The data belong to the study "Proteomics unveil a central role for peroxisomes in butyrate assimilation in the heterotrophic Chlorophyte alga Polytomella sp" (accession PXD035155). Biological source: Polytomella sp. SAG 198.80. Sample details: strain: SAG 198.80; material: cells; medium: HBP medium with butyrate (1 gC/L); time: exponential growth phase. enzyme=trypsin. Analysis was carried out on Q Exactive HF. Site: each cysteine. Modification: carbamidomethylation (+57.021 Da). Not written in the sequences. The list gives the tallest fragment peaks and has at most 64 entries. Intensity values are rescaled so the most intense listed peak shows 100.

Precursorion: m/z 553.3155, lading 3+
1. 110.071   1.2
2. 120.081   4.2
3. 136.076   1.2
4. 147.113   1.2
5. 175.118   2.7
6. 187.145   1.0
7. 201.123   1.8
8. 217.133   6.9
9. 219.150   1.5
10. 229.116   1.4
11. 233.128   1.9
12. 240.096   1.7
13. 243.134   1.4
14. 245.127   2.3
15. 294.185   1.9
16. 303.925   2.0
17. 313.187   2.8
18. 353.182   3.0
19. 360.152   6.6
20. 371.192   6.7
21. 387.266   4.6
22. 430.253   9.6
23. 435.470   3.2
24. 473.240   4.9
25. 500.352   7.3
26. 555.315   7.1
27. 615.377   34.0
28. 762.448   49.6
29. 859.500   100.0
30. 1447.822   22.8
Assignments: y1+ +R 175.118, y3+ +VL 387.266, y4+ +L 500.352, y5+ +D 615.377, y6+ +F 762.448, y7+ +P 859.500, y7++ 430.253, b2+ +IE 243.134, b3+ +Q 371.192, b5+ +LA 555.315, b3-H2O+ 353.182, internal-DL-CO 201.123, internal-PF-CO 217.133, internal-DL 229.116, internal-PF 245.127, internal-QLA 313.187, internal-PFD 360.152, internal-PFDL 473.240, imm. F 120.081
Candidate sequences:
1) IEQLAPFPFDLVLR, probability 0.99
PTMs: none | Mass error: +0.4 ppm | Backbone bonds with an ion: 9 of 13 | Precursor neutral mass: 1656.925 Da | Order taken from the database: I1-E2, L4-A5, P6-F7, V12-L13